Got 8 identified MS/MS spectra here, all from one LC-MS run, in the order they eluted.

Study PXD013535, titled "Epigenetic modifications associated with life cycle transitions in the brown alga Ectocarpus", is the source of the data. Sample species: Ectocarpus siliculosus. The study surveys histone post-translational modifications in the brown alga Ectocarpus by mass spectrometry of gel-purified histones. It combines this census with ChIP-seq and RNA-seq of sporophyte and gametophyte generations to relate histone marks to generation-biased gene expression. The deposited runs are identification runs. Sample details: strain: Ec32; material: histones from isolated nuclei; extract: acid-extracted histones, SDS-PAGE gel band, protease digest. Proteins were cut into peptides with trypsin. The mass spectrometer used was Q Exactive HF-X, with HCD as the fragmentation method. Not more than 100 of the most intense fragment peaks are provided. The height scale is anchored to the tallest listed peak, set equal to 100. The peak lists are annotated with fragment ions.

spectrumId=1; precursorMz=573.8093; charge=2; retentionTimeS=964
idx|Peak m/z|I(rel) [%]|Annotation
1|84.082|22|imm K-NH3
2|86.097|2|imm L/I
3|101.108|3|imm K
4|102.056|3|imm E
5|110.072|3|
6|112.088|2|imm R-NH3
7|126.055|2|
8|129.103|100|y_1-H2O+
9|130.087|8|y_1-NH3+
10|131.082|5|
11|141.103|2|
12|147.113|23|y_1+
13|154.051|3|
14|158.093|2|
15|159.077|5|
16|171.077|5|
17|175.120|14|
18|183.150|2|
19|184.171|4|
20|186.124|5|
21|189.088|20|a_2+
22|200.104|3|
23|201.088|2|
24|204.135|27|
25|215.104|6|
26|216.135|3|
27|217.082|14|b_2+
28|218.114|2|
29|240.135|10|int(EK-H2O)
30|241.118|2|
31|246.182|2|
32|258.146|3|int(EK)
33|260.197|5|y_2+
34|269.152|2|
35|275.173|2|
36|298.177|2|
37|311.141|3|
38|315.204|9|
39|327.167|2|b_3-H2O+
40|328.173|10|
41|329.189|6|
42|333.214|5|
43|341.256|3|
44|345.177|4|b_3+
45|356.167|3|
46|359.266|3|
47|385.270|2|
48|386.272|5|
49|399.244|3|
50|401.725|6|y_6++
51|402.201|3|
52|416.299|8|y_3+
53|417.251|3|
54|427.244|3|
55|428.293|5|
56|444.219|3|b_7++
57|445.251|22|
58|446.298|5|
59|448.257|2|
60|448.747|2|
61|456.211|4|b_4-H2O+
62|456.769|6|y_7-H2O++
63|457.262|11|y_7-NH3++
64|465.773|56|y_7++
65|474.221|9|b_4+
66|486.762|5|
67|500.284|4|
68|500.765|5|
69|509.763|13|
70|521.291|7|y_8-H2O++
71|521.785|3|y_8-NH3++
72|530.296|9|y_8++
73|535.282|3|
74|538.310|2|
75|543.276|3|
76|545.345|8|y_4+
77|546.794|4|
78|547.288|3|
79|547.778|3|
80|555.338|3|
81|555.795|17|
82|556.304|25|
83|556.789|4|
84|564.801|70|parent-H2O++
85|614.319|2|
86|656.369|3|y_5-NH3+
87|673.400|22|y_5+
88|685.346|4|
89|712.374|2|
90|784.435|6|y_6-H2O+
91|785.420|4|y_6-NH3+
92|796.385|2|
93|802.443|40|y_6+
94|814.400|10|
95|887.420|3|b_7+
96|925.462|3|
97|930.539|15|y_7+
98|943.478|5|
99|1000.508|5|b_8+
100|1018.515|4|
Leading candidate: SEKEQERLK [99%]
Molecular formula: C47H83N15O18

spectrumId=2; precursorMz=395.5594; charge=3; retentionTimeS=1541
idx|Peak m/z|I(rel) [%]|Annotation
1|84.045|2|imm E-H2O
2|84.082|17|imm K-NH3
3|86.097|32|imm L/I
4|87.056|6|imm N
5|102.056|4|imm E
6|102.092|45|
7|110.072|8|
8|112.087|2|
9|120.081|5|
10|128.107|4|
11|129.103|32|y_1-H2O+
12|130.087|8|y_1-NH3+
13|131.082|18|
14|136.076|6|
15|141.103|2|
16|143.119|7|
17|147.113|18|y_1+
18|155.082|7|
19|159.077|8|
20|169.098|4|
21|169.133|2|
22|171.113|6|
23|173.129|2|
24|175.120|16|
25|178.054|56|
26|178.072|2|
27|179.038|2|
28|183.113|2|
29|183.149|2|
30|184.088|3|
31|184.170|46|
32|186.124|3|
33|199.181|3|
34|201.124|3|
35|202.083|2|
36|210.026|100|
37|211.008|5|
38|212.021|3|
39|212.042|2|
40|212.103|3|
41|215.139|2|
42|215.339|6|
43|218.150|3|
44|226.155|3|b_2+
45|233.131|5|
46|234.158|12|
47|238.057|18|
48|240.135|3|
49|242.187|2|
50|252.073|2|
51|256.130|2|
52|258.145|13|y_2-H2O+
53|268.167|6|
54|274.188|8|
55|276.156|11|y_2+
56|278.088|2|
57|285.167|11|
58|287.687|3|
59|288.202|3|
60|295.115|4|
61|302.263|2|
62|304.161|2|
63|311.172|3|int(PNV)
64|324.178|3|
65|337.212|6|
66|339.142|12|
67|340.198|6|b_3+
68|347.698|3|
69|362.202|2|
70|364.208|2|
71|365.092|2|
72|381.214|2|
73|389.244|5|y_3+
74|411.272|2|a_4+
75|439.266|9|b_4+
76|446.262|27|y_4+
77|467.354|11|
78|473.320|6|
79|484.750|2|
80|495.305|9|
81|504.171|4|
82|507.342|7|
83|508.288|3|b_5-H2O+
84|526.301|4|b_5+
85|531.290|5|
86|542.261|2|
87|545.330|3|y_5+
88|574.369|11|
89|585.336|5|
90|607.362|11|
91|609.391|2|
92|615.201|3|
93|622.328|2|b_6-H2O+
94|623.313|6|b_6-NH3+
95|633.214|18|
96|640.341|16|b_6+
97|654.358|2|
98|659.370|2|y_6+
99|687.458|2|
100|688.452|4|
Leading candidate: KPNVSNVGLEK [99%]
Molecular formula: C51H89N15O17

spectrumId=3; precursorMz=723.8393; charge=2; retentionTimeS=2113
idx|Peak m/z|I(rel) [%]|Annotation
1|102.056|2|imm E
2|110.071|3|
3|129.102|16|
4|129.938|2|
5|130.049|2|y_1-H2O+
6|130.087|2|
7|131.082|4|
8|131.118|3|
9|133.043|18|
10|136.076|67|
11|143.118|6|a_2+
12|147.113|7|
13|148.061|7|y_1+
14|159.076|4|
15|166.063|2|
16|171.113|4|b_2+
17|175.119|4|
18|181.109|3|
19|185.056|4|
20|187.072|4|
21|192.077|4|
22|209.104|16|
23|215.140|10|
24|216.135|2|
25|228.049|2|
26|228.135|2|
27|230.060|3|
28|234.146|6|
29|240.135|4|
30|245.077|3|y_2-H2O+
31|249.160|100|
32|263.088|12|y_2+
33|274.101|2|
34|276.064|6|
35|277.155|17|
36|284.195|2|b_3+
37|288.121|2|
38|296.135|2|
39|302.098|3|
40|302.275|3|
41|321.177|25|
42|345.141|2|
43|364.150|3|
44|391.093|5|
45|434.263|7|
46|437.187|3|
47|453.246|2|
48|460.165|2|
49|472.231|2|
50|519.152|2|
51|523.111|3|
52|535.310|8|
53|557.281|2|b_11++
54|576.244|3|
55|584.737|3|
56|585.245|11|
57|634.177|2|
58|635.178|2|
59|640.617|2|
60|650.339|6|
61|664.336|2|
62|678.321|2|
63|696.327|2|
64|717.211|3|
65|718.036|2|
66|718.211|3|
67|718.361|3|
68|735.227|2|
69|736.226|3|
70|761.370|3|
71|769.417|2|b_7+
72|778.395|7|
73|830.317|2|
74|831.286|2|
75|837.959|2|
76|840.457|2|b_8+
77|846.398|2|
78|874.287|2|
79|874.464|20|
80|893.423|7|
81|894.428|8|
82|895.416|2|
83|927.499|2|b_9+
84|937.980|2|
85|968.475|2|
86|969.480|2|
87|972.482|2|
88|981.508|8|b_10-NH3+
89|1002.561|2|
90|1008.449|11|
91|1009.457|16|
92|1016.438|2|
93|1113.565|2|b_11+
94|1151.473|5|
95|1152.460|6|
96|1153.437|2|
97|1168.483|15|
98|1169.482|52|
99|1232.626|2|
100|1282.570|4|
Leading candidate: GLLNKNEASADADE [90%]
Molecular formula: C58H95N17O26
Probable second peptide in the scan: YIC[Carbamidomethyl]DNQDTISSK (2+, m/z 722.32): y_1+ 147.113, y_2+ 234.146, b_2+ 277.155, y_3+ 321.177, y_4+ 434.263, b_3+ 437.187, y_5+ 535.310, y_6+ 650.339, y_7+ 778.395

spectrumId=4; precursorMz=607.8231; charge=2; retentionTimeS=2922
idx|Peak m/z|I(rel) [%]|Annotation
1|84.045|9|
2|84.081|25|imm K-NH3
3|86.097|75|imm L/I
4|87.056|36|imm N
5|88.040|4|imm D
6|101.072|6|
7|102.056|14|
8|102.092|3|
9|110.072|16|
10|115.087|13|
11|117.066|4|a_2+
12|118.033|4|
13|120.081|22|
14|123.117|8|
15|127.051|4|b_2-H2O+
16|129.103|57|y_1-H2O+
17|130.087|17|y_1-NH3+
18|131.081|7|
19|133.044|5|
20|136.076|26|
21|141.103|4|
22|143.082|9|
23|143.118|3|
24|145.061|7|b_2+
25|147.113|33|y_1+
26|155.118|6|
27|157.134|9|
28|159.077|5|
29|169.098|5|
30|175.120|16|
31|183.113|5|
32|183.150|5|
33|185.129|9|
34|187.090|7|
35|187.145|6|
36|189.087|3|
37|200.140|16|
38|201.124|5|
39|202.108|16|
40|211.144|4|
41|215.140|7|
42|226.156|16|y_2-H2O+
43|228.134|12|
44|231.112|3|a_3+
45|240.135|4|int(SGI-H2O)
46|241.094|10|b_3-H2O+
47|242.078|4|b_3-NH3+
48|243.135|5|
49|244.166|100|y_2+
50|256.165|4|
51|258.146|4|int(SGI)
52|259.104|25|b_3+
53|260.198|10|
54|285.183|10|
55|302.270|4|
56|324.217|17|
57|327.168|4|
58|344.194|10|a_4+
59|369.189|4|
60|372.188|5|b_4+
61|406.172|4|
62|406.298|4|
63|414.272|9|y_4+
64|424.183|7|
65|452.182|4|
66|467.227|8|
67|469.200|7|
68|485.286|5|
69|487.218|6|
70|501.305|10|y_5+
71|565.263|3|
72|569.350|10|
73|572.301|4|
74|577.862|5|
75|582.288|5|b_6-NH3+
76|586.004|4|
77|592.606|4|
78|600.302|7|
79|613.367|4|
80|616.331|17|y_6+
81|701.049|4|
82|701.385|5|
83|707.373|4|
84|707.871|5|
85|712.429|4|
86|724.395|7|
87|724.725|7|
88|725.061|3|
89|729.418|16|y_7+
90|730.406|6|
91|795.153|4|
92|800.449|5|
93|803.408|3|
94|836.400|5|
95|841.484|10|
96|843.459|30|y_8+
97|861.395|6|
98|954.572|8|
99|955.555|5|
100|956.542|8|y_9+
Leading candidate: GSNLNLDSGIPK [99%]
Molecular formula: C51H87N15O19

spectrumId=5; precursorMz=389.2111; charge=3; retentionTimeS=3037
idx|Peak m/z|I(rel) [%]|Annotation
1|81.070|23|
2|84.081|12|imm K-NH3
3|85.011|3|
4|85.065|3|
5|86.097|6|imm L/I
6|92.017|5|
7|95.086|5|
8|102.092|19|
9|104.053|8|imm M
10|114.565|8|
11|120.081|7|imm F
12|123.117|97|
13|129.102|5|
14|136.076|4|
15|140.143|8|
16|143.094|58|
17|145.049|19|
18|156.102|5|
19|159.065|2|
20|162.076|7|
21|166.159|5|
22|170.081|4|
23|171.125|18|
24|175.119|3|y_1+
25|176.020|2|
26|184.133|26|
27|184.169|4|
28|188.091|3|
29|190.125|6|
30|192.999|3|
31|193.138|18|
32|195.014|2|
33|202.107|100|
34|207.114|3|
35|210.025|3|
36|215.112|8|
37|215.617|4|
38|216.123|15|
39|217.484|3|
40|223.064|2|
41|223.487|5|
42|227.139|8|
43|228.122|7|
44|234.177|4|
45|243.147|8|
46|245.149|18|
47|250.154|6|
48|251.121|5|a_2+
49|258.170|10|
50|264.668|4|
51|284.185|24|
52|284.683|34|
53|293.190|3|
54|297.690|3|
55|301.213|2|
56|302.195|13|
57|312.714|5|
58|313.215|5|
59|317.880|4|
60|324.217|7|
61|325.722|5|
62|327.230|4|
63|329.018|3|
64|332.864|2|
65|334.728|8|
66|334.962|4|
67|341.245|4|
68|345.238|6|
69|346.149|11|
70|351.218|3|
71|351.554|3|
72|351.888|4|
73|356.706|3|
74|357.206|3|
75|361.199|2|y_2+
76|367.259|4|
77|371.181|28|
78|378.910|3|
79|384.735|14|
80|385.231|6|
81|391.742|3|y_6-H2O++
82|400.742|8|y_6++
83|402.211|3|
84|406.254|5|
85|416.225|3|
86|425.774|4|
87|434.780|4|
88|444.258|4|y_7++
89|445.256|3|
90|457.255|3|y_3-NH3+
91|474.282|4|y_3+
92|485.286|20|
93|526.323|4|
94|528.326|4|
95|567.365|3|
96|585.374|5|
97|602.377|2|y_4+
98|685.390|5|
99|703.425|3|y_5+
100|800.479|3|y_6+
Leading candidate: MFSPTKIWR [90%]
Molecular formula: C55H84N14O12S

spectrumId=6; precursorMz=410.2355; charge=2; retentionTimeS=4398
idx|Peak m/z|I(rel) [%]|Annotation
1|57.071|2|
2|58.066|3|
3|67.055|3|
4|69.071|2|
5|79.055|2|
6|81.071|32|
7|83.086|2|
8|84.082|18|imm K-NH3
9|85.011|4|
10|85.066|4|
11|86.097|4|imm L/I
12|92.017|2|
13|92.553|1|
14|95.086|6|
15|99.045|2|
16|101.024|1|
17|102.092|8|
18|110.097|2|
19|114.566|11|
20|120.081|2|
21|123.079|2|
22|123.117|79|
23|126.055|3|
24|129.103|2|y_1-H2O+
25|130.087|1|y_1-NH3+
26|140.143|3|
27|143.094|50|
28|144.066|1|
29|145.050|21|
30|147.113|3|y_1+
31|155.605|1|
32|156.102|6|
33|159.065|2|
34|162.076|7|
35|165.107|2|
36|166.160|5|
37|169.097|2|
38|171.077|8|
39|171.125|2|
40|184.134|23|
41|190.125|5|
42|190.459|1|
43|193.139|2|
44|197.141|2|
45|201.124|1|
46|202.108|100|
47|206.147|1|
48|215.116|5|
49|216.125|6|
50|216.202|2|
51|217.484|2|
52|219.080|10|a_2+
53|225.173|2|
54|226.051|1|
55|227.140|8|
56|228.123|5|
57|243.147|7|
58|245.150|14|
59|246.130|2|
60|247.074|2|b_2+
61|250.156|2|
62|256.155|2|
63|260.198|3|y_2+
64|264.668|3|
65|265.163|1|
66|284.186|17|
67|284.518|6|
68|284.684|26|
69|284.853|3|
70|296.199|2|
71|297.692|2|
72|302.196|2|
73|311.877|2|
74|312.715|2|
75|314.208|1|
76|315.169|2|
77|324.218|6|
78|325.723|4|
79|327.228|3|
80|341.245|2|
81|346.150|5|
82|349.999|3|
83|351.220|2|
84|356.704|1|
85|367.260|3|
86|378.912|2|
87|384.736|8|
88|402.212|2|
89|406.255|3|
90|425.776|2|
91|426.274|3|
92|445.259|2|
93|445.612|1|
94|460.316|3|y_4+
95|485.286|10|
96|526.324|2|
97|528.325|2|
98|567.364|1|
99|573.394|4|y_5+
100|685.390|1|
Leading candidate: DMLSLLK [90%]
Molecular formula: C36H66N8O11S

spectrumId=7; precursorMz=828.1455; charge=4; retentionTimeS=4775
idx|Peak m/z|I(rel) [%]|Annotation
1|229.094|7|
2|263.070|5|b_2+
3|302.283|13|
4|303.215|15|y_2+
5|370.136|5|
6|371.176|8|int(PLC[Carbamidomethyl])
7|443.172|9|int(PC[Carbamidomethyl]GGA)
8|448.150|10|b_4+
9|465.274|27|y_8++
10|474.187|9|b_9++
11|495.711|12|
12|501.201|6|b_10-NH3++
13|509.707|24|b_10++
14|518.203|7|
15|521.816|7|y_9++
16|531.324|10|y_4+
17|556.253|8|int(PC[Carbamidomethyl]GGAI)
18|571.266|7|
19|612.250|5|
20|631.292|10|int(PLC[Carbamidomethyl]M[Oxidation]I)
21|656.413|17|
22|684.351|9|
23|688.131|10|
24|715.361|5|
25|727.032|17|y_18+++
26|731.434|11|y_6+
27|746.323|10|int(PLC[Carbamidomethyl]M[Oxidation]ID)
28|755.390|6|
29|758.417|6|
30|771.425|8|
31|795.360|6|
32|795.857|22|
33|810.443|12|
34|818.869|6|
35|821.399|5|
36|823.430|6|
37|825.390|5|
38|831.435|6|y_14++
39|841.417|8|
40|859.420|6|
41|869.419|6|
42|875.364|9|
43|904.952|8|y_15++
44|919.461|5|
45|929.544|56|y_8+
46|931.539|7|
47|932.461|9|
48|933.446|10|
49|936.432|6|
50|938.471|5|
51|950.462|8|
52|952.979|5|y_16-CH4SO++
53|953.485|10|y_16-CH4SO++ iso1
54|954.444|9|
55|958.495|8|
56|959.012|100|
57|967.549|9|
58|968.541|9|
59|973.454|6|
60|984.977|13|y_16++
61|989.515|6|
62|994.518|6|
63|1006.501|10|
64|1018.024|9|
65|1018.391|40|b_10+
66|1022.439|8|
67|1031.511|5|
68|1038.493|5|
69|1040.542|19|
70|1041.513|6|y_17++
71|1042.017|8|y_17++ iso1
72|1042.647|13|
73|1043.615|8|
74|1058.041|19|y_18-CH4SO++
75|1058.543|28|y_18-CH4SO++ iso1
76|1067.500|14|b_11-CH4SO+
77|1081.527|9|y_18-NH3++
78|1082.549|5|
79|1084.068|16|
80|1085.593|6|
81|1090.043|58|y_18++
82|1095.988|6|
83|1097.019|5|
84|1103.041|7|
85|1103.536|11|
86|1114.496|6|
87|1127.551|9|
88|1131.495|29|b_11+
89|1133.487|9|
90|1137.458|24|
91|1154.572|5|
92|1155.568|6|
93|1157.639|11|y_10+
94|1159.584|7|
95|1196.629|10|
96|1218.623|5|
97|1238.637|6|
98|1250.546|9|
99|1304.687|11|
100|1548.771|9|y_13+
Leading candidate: M[Oxidation]DNAKPC[Carbamidomethyl]GGAIPLC[Carbamidomethyl]M[Oxidation]IDEFDLPTSIIDRK [99%]
Molecular formula: C140H229N37O47S4

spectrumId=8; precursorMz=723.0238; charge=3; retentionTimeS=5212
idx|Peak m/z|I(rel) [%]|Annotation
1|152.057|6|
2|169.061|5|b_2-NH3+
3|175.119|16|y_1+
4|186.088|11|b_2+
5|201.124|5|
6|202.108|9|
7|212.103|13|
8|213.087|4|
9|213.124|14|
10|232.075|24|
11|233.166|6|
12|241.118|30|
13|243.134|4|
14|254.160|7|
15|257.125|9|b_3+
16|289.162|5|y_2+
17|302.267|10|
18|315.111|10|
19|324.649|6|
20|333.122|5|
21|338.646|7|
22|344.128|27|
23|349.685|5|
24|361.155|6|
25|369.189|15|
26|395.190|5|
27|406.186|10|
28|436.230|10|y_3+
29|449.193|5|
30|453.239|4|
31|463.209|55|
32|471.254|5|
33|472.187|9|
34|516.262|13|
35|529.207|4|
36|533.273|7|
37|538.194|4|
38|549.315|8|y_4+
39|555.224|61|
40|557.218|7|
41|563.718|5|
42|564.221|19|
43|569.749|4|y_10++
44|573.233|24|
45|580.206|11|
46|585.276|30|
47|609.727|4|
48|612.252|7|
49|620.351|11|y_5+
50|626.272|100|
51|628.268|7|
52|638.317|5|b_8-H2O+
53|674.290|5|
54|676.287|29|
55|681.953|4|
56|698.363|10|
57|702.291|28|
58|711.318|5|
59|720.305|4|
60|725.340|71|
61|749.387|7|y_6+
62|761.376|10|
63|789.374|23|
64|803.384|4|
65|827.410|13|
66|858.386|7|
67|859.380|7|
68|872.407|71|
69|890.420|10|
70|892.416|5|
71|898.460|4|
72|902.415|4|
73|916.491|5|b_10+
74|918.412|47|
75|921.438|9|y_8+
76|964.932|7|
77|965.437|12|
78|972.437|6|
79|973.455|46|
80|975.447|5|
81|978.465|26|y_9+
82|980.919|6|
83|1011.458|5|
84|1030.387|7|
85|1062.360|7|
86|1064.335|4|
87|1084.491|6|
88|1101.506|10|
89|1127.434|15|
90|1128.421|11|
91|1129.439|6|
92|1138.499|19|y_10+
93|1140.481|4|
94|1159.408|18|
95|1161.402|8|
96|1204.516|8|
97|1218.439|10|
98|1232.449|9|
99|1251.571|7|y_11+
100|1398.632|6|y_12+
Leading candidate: GQAAGGTLIFLC[Carbamidomethyl]GGDEALFNR [90%]
Molecular formula: C94H147N27O30S